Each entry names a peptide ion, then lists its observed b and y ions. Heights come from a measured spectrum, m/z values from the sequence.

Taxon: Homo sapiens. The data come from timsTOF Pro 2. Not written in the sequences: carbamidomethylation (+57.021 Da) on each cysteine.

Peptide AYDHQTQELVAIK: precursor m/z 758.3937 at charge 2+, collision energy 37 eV
-----
  [430.302, 14] <y4>
  [615.252, 100] <b5>
  [844.358, 51] <b7>
  [901.535, 62] <y8>
  [973.401, 14] <b8>
  [1029.594, 38] <y9>
  [1086.485, 59] <b9>
  [1256.591, 48] <b11>
-----

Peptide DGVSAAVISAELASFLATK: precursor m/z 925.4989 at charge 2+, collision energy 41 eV
-----
  [272.124, 48] <b3>
  [319.198, 38] <y3>
  [359.156, 60] <b4>
  [430.193, 73] <b5>
  [501.230, 100] <b6>
  [579.350, 27] <y5>
  [600.299, 63] <b7>
  [666.382, 68] <y6>
  [713.383, 24] <b8>
  [737.419, 82] <y7>
  [800.415, 63] <b9>
  [850.503, 27] <y8>
  [871.452, 40] <b10>
  [979.546, 76] <y9>
  [1000.495, 59] <b11>
  [1050.583, 72] <y10>
  [1113.579, 23] <b12>
  [1137.615, 67] <y11>
  [1184.616, 33] <b13>
  [1250.699, 81] <y12>
  [1271.648, 12] <b14>
  [1349.767, 71] <y13>
  [1420.805, 22] <y14>
  [1491.842, 57] <y15>
  [1531.800, 47] <b16>
-----

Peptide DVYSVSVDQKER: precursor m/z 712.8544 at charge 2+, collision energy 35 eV
-----
  [304.162, 36] <y2>
  [378.166, 15] <b3>
  [465.198, 33] <b4>
  [560.315, 40] <y4>
  [651.298, 20] <b6>
  [675.342, 47] <y5>
  [774.410, 44] <y6>
  [861.442, 23] <y7>
  [865.394, 33] <b8>
  [960.511, 15] <y8>
  [1047.543, 100] <y9>
  [1210.606, 42] <y10>
  [1250.590, 28] <b11>
-----

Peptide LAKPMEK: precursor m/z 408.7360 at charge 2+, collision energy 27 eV
-----
  [276.155, 28] <y2>
  [407.196, 20] <y3>
  [410.276, 12] <b4>
  [504.249, 100] <y4>
  [541.317, 16] <b5>
  [632.344, 26] <y5>
  [670.359, 15] <b6>
  [703.381, 79] <y6>
-----

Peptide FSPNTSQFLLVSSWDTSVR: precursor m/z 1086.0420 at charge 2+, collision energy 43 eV
-----
  [361.219, 50] <y3>
  [462.267, 75] <y4>
  [547.251, 84] <b5>
  [634.283, 38] <b6>
  [762.342, 59] <b7>
  [763.373, 56] <y6>
  [850.405, 62] <y7>
  [909.410, 95] <b8>
  [937.437, 94] <y8>
  [1022.494, 100] <b9>
  [1036.506, 61] <y9>
  [1135.578, 38] <b10>
  [1149.590, 62] <y10>
  [1234.647, 75] <b11>
  [1262.674, 84] <y11>
  [1321.679, 12] <b12>
  [1409.742, 50] <y12>
-----

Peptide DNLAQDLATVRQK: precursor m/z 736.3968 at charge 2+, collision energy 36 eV
-----
  [230.077, 64] <b2>
  [343.161, 76] <b3>
  [414.198, 73] <b4>
  [431.272, 63] <y3>
  [530.341, 60] <y4>
  [542.257, 31] <b5>
  [631.389, 60] <y5>
  [657.284, 61] <b6>
  [702.426, 96] <y6>
  [770.368, 99] <b7>
  [815.510, 65] <y7>
  [841.405, 57] <b8>
  [930.537, 100] <y8>
  [942.453, 30] <b9>
  [1058.595, 77] <y9>
  [1129.632, 65] <y10>
-----

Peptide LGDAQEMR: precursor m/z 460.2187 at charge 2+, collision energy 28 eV
-----
  [286.140, 20] <b3>
  [306.159, 19] <y2>
  [357.177, 5] <b4>
  [435.202, 18] <y3>
  [485.235, 9] <b5>
  [563.261, 28] <y4>
  [634.298, 29] <y5>
  [749.325, 44] <y6>
  [806.346, 100] <y7>
-----

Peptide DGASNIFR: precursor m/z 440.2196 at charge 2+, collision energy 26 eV
-----
  [244.093, 35] <b3>
  [322.187, 26] <y2>
  [435.271, 24] <y3>
  [549.314, 27] <y4>
  [636.346, 90] <y5>
  [707.383, 100] <y6>
  [764.405, 25] <y7>
-----

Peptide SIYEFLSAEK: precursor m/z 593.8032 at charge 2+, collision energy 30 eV
-----
  [276.155, 28] <y2>
  [547.309, 35] <y5>
  [640.298, 28] <b5>
  [694.377, 53] <y6>
  [823.420, 100] <y7>
  [840.414, 15] <b7>
  [986.483, 14] <y8>
  [1099.567, 25] <y9>
-----

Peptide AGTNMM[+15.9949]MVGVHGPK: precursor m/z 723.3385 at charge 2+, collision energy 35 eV
-----
  [301.187, 25] <y3>
  [344.156, 62] <b4>
  [438.246, 67] <y4>
  [475.197, 41] <b5>
  [537.314, 10] <y5>
  [594.336, 100] <y6>
  [693.404, 55] <y7>
  [753.273, 45] <b7>
  [824.445, 62] <y8>
  [852.341, 74] <b8>
  [971.480, 26] <y9>
  [1008.431, 21] <b10>
  [1102.521, 59] <y10>
  [1145.490, 49] <b11>
  [1202.511, 24] <b12>
  [1216.563, 42] <y11>
-----

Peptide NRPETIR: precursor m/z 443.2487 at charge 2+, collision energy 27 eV
-----
  [271.151, 14] <b2>
  [389.251, 32] <y3>
  [497.247, 39] <b4>
  [518.293, 11] <y4>
  [598.294, 32] <b5>
  [615.346, 100] <y5>
  [711.378, 29] <b6>
-----

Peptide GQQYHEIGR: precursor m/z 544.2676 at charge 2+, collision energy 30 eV
-----
  [232.140, 39] <y2>
  [314.146, 37] <b3>
  [345.224, 28] <y3>
  [474.267, 32] <y4>
  [477.209, 4] <b4>
  [611.326, 100] <y5>
  [614.268, 14] <b5>
  [743.311, 13] <b6>
  [774.389, 53] <y6>
  [856.395, 17] <b7>
  [902.448, 29] <y7>
  [913.416, 18] <b8>
-----

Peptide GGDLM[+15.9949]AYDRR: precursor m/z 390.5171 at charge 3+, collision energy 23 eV
-----
  [331.220, 56] <y2>
  [340.677, 100] <y5^2>
  [414.195, 39] <y6^2>
  [470.737, 75] <y7^2>
  [498.216, 55] <b9^2>
  [528.251, 84] <y8^2>
  [556.761, 44] <y9^2>
-----

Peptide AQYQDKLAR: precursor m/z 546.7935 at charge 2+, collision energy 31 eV
-----
  [246.156, 13] <y2>
  [359.240, 4] <y3>
  [363.166, 21] <b3>
  [487.335, 30] <y4>
  [491.225, 14] <b4>
  [602.362, 25] <y5>
  [730.421, 59] <y6>
  [847.431, 20] <b7>
  [893.484, 100] <y7>
  [918.468, 4] <b8>
  [1021.543, 20] <y8>
-----